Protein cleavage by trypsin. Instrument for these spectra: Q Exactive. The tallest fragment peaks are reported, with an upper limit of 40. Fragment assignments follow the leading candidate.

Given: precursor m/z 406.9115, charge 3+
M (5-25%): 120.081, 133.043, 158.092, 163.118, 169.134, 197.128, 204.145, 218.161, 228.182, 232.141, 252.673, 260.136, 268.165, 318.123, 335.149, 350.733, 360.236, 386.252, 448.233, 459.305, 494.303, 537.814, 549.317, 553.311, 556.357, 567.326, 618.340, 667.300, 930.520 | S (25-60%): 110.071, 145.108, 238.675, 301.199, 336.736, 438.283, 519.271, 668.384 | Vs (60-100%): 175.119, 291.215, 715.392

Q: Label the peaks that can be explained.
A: imm C(cam) at 133.04, whole tag at 145.11, y1-NH3 at 158.09, y1 at 175.12, a1 at 204.15, b1 at 232.14, b2++ at 252.67, y4++ at 260.14, int PVA at 268.17, b3++ at 301.20, y2-NH3 at 318.12, y2 at 335.15, b4++ at 350.73, b5++ at 386.25, y3 at 448.23, y7++ at 494.30, y4 at 519.27, y5 at 618.34, y6 at 715.39

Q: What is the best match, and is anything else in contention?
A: [iTRAQ4plex]-SK[iTRAQ4plex]PVALC[Carbamidomethyl]R
Assignment confidence: almost certain, 99%